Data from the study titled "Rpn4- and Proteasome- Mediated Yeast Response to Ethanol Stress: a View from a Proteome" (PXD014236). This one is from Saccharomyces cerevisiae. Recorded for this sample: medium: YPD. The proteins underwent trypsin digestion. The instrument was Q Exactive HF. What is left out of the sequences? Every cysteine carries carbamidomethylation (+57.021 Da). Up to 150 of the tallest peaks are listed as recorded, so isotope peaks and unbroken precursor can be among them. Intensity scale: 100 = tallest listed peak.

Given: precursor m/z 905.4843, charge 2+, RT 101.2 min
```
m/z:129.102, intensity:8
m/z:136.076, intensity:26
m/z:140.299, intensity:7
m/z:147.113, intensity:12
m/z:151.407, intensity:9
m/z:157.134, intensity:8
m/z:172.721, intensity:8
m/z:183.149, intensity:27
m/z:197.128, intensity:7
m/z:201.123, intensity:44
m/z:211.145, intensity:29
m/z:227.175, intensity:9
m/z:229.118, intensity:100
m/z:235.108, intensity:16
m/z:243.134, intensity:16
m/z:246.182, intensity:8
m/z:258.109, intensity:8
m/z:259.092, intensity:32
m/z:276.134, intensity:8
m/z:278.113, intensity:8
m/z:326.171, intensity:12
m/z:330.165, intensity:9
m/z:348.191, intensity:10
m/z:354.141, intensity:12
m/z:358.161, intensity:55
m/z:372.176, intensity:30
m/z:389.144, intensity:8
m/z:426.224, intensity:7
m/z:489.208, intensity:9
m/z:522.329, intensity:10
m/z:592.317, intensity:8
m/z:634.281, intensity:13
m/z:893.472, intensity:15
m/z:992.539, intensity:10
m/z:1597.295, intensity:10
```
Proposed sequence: VEELLAYVEQNYLVK [0.99]
Precursor mass error: -1.1 ppm
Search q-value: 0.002
Protein's organism: Saccharomyces cerevisiae
Assigned peaks: [(129.102, "y1-H2O"), (136.076, "Y immonium"), (147.113, "y1"), (201.123, "a2"), (227.175, "int(LL)"), (229.118, "b2"), (235.108, "int(AY)"), (243.134, "int(EL)"), (246.182, "y2"), (258.109, "int(EQ)"), (259.092, "int(EE)"), (278.113, "int(NY)"), (330.165, "a3"), (348.191, "int(LAY)"), (358.161, "b3"), (372.176, "int(EEL)"), (522.329, "y4"), (893.472, "y7"), (992.539, "y8")]